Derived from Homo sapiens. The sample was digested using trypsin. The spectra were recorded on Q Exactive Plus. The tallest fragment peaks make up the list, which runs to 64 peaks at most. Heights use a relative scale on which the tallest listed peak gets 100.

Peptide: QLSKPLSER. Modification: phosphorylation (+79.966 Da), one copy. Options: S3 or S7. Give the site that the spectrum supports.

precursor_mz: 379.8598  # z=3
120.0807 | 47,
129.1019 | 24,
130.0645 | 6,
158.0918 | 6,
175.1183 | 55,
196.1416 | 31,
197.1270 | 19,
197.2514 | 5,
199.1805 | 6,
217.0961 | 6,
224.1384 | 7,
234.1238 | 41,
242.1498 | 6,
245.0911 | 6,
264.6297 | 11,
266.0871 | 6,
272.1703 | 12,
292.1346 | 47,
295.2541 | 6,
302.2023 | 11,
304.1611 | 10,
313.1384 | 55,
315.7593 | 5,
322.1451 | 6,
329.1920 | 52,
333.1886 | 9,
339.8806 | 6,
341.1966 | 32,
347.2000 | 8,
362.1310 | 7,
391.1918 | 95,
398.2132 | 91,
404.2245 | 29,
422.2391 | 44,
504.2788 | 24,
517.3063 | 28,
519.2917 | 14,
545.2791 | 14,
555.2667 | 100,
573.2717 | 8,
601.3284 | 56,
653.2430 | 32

Checked against y3 at 391.1918, y4 at 504.2788 and y5 at 601.3284: S3 fits, no fit for S7. Modified at S3: QLS[Phospho]KPLSER.

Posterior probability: 99%
Annotated peaks: {"y3": 391.1918, "y5": 601.3284, "y1": 175.1183, "y4": 504.2788, "y2": 304.1611, "precursor-H3PO4(3+)": 347.2000, "b2-H2O": 224.1384, "b2": 242.1498, "y1-NH3": 158.0918}